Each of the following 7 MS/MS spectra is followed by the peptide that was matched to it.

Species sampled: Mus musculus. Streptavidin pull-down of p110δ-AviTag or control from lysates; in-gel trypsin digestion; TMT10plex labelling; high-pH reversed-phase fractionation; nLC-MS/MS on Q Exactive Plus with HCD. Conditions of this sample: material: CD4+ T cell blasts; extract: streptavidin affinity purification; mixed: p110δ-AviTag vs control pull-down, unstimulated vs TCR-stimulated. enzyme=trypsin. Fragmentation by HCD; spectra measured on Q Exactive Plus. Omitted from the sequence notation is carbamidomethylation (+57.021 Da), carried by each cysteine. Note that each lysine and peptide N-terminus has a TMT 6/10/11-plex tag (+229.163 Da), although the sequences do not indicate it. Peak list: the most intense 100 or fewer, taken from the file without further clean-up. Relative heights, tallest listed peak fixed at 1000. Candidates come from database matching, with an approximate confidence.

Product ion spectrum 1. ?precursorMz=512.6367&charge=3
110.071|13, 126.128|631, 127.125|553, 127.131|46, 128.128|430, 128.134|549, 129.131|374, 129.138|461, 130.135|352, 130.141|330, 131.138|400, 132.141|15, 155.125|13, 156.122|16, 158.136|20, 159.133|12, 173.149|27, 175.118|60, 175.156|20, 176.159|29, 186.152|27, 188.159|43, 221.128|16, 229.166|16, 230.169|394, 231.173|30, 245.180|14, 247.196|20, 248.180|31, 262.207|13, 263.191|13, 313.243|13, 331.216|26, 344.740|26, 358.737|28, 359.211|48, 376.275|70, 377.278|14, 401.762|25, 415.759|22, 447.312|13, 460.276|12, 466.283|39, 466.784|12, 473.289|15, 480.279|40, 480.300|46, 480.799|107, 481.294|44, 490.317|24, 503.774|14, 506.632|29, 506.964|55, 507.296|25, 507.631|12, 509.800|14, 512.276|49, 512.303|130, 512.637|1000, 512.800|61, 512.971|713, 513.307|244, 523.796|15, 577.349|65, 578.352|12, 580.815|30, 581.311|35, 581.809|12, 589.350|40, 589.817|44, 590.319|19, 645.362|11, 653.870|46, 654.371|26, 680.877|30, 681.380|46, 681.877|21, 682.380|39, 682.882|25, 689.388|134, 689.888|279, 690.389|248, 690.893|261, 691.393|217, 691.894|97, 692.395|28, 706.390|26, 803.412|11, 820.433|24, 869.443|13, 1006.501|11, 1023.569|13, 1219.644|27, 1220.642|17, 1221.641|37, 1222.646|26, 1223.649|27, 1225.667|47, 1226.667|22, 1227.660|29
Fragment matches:
512.637: parent^3
512.971: parent^3+i
126.128: tag reporter
127.125: tag reporter
128.134: tag reporter
129.138: tag reporter
128.128: tag reporter
131.138: tag reporter
230.169: intact tag
129.131: tag reporter
130.135: tag reporter
130.141: tag reporter
513.307: parent^3+2i
376.275: y1
577.349: y3
506.964: parent-NH3^3
359.211: b1
127.131: tag reporter
480.279: b4^2
589.350: y6^2
580.815: b6^2
231.173: intact tag+i
506.632: parent-H2O^3
358.737: b2^2
706.390: y4
331.216: a1
507.296: parent-NH3^3+i
490.317: y2
820.433: y5
415.759: b3^2
132.141: tag reporter+i
473.289: y2-NH3
523.796: b5^2
377.278: y1+i
578.352: y3+i
507.631: parent-NH3^3+2i
803.412: y5-NH3
Plausible peptides:
- EKNESNK, confident, 99%
Modified residues: only the fixed ones
Error: -2.7 ppm

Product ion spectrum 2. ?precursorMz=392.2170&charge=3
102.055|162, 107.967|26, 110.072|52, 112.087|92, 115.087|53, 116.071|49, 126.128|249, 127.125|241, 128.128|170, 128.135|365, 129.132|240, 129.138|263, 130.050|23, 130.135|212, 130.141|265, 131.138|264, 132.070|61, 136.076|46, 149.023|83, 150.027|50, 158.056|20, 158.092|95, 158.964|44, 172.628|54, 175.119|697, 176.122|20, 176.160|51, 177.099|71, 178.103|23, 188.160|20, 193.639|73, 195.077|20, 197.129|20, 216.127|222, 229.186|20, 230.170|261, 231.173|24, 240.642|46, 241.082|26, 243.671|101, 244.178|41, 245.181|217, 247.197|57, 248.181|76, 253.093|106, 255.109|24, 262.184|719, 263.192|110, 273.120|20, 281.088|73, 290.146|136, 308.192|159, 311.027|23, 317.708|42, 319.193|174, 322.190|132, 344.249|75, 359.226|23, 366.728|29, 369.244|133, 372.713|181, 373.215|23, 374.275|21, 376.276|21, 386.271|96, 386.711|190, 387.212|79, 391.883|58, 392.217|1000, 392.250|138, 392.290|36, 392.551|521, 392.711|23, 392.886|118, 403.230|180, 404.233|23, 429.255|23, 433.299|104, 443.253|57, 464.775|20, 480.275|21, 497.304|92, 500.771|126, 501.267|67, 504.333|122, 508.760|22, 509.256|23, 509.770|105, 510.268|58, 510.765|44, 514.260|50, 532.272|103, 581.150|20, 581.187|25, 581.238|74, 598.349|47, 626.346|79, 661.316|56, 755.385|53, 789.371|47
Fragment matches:
392.217: parent^3
175.119: y1
392.551: parent^3+i
128.135: tag reporter
130.141: tag reporter
131.138: tag reporter
129.138: tag reporter
230.170: intact tag
126.128: tag reporter
127.125: tag reporter
129.132: tag reporter
130.135: tag reporter
386.711: b4^2
403.230: y3
128.128: tag reporter
102.055: Imm-E
290.146: y2
322.190: b3^2
500.771: b6^2
392.886: parent^3+2i
532.272: y4
386.271: b1
158.092: y1-NH3
112.087: Imm-R-NH3
497.304: b2-NH3
387.212: b4^2+i
626.346: b3-NH3
193.639: b1^2
443.253: b5^2
661.316: y5
755.385: b4-NH3
514.260: y4-H2O
789.371: y6
231.173: intact tag+i
404.233: y3+i
176.122: y1+i
273.120: y2-NH3
Plausible peptides:
- RQEELDR, confident, 99%
Modified residues: only the fixed ones
Error: -1.1 ppm

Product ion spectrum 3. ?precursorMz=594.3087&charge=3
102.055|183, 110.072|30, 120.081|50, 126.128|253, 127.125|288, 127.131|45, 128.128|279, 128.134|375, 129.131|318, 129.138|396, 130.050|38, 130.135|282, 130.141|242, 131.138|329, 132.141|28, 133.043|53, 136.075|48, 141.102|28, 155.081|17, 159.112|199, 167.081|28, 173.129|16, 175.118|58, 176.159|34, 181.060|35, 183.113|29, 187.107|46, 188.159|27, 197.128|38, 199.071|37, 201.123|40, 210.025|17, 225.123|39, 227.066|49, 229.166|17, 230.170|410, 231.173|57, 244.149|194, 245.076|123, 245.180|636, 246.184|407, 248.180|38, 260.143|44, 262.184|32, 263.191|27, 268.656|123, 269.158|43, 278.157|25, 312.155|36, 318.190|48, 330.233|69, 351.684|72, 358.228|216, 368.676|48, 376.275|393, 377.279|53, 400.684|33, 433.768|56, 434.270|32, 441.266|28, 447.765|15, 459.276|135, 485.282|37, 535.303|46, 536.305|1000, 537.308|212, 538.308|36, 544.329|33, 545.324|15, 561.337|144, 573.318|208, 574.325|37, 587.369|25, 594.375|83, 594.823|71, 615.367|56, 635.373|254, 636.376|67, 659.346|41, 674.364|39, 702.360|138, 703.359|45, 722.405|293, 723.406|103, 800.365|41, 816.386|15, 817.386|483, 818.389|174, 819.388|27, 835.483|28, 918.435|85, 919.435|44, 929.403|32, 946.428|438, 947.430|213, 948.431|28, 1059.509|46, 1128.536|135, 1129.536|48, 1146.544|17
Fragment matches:
536.305: y2
817.386: b5
946.428: b6
230.170: intact tag
129.138: tag reporter
376.275: y1
128.134: tag reporter
131.138: tag reporter
129.131: tag reporter
722.405: y4
127.125: tag reporter
130.135: tag reporter
128.128: tag reporter
635.373: y3
126.128: tag reporter
130.141: tag reporter
358.228: b1
947.430: b6+i
537.308: y2+i
573.318: b3
159.112: int(SV-CO)
102.055: Imm-E
818.389: b5+i
702.360: b4
459.276: b2
1128.536: b8-H2O
268.656: y2^2
245.076: int(ED)
723.406: y4+i
918.435: a6
330.233: a1
636.376: y3+i
231.173: intact tag+i
377.279: y1+i
133.043: Imm-C(cam)
227.066: int(ED-H2O)
1129.536: b8-H2O+i
318.190: y3^2
1059.509: b7
187.107: int(SV)
703.359: b4+i
127.131: tag reporter
919.435: a6+i
260.143: y2-NH3^2
269.158: y2^2+i
800.365: b5-NH3
201.123: int(LS)
674.364: a4
574.325: b3+i
538.308: y2+2i
929.403: b6-NH3
183.113: int(LS-H2O)
835.483: y5
441.266: b2-H2O
132.141: tag reporter+i
948.431: b6+2i
819.388: b5+2i
1146.544: b8
173.129: int(LS-CO)
545.324: a3
Plausible peptides:
- QTNEDELSVCK, confident, 99%
Modified residues: only the fixed ones
Error: -2.0 ppm

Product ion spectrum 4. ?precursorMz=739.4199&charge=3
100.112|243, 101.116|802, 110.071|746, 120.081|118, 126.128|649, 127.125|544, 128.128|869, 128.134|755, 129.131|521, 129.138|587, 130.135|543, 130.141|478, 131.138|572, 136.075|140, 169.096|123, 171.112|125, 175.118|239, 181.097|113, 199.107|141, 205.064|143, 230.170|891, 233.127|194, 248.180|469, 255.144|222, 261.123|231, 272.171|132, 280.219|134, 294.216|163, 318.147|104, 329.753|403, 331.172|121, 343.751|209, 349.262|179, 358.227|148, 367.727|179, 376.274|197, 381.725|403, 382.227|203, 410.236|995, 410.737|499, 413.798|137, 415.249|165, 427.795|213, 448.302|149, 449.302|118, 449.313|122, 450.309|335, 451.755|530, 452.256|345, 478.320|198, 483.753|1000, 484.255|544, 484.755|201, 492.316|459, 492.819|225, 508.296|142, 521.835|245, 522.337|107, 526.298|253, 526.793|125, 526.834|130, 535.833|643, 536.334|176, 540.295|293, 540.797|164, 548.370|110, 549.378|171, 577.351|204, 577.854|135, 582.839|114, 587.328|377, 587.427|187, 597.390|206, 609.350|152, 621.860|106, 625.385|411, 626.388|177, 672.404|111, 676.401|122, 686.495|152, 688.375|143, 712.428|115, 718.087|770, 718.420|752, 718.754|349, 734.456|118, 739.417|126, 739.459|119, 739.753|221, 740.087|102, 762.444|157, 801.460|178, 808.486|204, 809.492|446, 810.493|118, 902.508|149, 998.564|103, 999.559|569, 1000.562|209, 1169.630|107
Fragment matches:
230.170: intact tag
128.128: tag reporter
718.087: parent-CH4SO^3
128.134: tag reporter
718.420: parent-CH4SO^3+i
126.128: tag reporter
535.833: b6^2
129.138: tag reporter
131.138: tag reporter
999.559: y9
127.125: tag reporter
130.135: tag reporter
451.755: y8^2
129.131: tag reporter
130.141: tag reporter
492.316: b5^2
587.328: y5
718.754: parent-CH4SO^3+2i
452.256: y8^2+i
175.118: y1
492.819: b5^2+i
255.144: y2-NH3
739.753: parent^3+i
427.795: b4^2
343.751: b2^2
1000.562: y9+i
587.427: b1
801.460: y7
536.334: b6^2+i
294.216: b1^2
686.495: b2
609.350: b7^2
902.508: y8
688.375: y6
272.171: y2
739.417: parent^3
120.081: Imm-F
1169.630: y11-CH4SO
740.087: parent^3+2i
Plausible peptides:
- KVPAESM[+15.9949]PTLTPAFPR, confident, 99%
Modified residues: oxidation on M7
Error: -2.8 ppm

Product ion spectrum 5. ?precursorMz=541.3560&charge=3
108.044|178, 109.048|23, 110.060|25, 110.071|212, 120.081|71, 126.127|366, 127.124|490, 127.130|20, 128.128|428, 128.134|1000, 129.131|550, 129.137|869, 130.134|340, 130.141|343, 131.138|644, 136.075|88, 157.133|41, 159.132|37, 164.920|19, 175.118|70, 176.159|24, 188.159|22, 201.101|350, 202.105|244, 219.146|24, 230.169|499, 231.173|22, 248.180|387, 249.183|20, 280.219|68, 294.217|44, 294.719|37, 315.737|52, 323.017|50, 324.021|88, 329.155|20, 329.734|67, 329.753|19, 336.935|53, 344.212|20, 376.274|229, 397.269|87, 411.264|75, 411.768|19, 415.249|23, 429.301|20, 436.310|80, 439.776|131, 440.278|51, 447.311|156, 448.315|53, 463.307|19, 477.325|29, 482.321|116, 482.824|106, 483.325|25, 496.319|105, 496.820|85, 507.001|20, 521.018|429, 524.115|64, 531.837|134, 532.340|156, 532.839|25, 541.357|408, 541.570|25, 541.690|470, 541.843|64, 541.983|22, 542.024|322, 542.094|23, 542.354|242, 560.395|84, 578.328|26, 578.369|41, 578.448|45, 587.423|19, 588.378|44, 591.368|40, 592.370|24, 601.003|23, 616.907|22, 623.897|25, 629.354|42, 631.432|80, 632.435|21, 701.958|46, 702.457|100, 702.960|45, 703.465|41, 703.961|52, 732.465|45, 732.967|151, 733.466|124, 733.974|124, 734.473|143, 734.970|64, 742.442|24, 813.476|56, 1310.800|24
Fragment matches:
128.134: tag reporter
129.137: tag reporter
131.138: tag reporter
129.131: tag reporter
230.169: intact tag
127.124: tag reporter
541.690: parent^3+i
128.128: tag reporter
541.357: parent^3
126.127: tag reporter
130.141: tag reporter
130.134: tag reporter
542.024: parent^3+2i
542.354: parent^3+3i
376.274: y1
447.311: y2
532.340: b6^2+i
531.837: b6^2
439.776: b4^2
496.319: b5^2
136.075: Imm-Y
496.820: b5^2+i
560.395: y3
631.432: y4
411.264: b3^2
329.734: b2^2
448.315: y2+i
440.278: b4^2+i
588.378: b7^2
294.217: b1^2
532.839: b6^2+2i
623.897: b8^2
231.173: intact tag+i
632.435: y4+i
127.130: tag reporter
429.301: y2-H2O
411.768: b3^2+i
587.423: b1
Plausible peptides:
- KAYGLALAK, confident, 99%
Modified residues: only the fixed ones
Error: -4.5 ppm

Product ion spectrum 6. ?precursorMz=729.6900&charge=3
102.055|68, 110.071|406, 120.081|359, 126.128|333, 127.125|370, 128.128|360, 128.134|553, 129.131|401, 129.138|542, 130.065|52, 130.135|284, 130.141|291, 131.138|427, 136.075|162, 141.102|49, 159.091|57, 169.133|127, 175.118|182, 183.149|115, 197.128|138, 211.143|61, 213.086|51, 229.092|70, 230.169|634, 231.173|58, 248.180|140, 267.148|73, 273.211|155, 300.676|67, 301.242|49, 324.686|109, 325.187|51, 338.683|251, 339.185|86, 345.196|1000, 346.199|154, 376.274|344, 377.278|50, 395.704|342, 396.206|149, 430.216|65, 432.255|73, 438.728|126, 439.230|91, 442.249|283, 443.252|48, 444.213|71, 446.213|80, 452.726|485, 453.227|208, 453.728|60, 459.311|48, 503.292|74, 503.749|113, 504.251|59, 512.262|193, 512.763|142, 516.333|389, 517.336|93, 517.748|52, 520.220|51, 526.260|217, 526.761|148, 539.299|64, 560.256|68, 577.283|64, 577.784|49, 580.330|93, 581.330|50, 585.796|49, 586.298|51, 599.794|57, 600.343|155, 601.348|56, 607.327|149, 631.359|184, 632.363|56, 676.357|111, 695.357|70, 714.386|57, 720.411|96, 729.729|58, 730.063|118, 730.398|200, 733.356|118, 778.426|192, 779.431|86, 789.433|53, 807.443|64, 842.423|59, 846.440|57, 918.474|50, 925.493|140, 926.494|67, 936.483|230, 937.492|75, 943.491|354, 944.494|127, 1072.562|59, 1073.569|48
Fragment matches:
345.196: b1
230.169: intact tag
128.134: tag reporter
129.138: tag reporter
452.726: b6^2
131.138: tag reporter
110.071: Imm-H
129.131: tag reporter
516.333: y3-CH4SO
127.125: tag reporter
128.128: tag reporter
120.081: Imm-F
376.274: y1
395.704: b5^2
126.128: tag reporter
130.141: tag reporter
130.135: tag reporter
442.249: b2
338.683: b4^2
526.260: b7^2
453.227: b6^2+i
778.426: y5-CH4SO
631.359: y4-CH4SO
346.199: b1+i
396.206: b5^2+i
526.761: b7^2+i
925.493: y6-CH4SO
676.357: b4
517.336: y3-CH4SO+i
580.330: y3
339.185: b4^2+i
779.431: y5-CH4SO+i
446.213: int(PPHN)
444.213: b6-NH3^2
695.357: y4
560.256: int(PPHNN)
926.494: y6-CH4SO+i
539.299: b3
453.728: b6^2+2i
842.423: y5
1072.562: y7-CH4SO
231.173: intact tag+i
599.794: b8^2
632.363: y4-CH4SO+i
517.748: b7-NH3^2
377.278: y1+i
581.330: y3+i
443.252: b2+i
1073.569: y7-CH4SO+i
459.311: y2-CH4SO
Plausible peptides:
- DPPHNNFFFFDGM[+15.9949]K, confident, 99%
Modified residues: oxidation on M13
Error: -8.2 ppm

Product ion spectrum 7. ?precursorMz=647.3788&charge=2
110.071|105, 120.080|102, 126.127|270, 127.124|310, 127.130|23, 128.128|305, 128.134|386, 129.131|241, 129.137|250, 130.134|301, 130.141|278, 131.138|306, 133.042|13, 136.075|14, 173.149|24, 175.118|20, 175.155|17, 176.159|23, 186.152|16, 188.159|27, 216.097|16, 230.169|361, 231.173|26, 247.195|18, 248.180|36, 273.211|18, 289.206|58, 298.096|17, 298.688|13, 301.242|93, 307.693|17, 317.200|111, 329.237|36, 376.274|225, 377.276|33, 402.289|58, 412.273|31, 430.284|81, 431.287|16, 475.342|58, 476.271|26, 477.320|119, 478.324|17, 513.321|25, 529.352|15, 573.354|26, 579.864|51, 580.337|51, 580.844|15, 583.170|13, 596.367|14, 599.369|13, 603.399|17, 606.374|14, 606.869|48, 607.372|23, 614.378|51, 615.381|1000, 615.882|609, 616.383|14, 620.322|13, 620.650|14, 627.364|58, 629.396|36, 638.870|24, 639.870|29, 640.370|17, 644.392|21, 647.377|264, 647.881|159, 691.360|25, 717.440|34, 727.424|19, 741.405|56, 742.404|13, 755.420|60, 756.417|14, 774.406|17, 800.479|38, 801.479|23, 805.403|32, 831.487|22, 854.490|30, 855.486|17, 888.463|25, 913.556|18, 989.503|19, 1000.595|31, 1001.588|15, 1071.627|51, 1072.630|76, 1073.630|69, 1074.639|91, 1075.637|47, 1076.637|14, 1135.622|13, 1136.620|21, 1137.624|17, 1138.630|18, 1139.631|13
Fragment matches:
615.381: parent-CH4SO^2
615.882: parent-CH4SO^2+i
128.134: tag reporter
230.169: intact tag
127.124: tag reporter
131.138: tag reporter
128.128: tag reporter
130.134: tag reporter
130.141: tag reporter
126.127: tag reporter
647.377: parent^2
129.137: tag reporter
129.131: tag reporter
376.274: y1
647.881: parent^2+i
317.200: b1
430.284: b2
755.420: b5-CH4SO
402.289: a2
289.206: a1
627.364: b4-CH4SO
475.342: y2
800.479: y5-CH4SO
717.440: y4
377.276: y1+i
412.273: b2-H2O
854.490: b6-CH4SO
231.173: intact tag+i
691.360: b4
513.321: b3-CH4SO
638.870: parent-NH3^2
801.479: y5-CH4SO+i
127.130: tag reporter
913.556: y6-CH4SO
855.486: b6-CH4SO+i
603.399: y3
431.287: b2+i
616.383: parent-CH4SO^2+2i
756.417: b5-CH4SO+i
Plausible peptides:
- SLM[+15.9949]NQVK, confident, 99%
Modified residues: oxidation on M3
Error: -7.5 ppm